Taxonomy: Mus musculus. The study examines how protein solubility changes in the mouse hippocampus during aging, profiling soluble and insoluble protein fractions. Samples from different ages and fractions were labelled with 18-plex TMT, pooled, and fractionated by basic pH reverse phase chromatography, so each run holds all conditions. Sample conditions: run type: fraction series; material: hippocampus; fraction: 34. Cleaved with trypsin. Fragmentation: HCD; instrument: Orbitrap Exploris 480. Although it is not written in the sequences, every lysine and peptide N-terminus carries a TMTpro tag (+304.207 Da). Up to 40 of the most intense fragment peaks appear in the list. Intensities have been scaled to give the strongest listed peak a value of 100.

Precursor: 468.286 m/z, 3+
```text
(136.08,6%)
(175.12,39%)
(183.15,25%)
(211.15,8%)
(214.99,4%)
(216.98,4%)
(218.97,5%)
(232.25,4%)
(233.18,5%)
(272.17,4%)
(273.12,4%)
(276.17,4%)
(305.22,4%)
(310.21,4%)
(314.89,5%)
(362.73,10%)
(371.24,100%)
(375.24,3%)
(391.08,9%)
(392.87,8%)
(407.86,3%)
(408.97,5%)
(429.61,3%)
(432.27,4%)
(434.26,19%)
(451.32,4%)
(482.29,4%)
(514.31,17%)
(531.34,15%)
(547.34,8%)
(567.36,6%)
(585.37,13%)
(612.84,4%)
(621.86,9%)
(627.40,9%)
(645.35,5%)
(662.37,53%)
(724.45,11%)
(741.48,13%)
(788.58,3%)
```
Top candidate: EIDPIVTRR (confidence 99%)
Molecular formula: C55[13C]7H108N16[15N]2O18
Intensity explained: 74%
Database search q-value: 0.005
Order taken from the database: P4-I5, T7-R8
Fragment assignments:
175.12	y1
432.27	y3
531.34	y4
741.48	y6
371.24	y6²⁺
434.26	b1
547.34	b2
662.37	b3
514.31	y4-NH3
627.40	y5-NH3
724.45	y6-NH3
362.73	y6-NH3²⁺
183.15	int PI-CO
211.15	int PI
310.21	int PIV
567.36	int PIVTR
305.22	tag ion